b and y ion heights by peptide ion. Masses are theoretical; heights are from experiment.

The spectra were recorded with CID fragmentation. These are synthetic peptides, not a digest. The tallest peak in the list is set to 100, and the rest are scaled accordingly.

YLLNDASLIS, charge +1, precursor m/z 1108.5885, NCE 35
390.239 2 b3
504.282 3 b4
619.309 8 b5
690.346 8 b6
719.357 2 y7
777.378 11 b7
832.441 3 y8
890.462 55 b8
1003.546 100 b9

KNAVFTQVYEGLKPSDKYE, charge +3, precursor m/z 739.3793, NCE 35
243.145 1 b2
311.124 11 y2
314.182 2 b3
331.187 1 b6^2
395.216 1 b7^2
413.251 5 b4
433.716 3 y7^2
439.219 7 y3
444.751 1 b8^2
490.258 1 y8^2
518.769 9 y9^2
526.282 1 b9^2
554.246 3 y4
560.319 6 b5
583.290 3 y10^2
590.803 18 b10^2
619.314 2 b11^2
641.278 5 y5
661.367 5 b6
664.822 4 y11^2
714.356 5 y12^2
778.386 3 y13^2
788.430 1 b14^2
789.425 10 b7
828.909 14 y14^2
866.425 13 y7
888.494 15 b8
889.460 32 b16^2
902.444 39 y15^2
951.978 18 y16^2
953.507 58 b17^2
979.509 4 y8
987.496 29 y17^2
1035.039 9 b18^2
1036.531 15 y9
1044.518 100 y18^2
1051.557 5 b9
1165.573 7 y10
1180.600 7 b10
1237.621 4 b11
1328.637 6 y11
1350.705 13 b12
1427.705 2 y12
1478.800 2 b13

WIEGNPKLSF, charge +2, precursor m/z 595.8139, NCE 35
253.118 10 y2
300.171 26 b2
366.202 3 y3
413.216 1 b7^2
429.213 13 b3
469.758 3 b8^2
486.235 2 b4
494.297 3 y4
513.274 34 b9^2
591.350 1 y5
600.278 1 b5
705.393 4 y6
762.414 29 y7
825.425 6 b7
891.457 100 y8
938.509 13 b8
1004.541 4 y9
1025.542 20 b9

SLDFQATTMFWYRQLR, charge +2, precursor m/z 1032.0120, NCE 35
416.262 1 y3
662.314 1 b6
701.358 1 y10^2
800.906 2 y12^2
874.440 100 y13^2
921.505 1 y6
931.954 4 y14^2
988.496 4 y15^2
995.450 4 b9
1647.762 1 b13
1888.905 3 b15

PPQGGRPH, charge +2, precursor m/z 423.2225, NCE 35
156.077 4 y1
195.113 2 b2
253.130 2 y2
323.171 4 b3
326.170 6 y6^2
345.688 16 b7^2
374.696 100 y7^2
380.193 9 b4
409.231 5 y3
523.274 16 y5
593.315 3 b6
651.332 8 y6
748.385 5 y7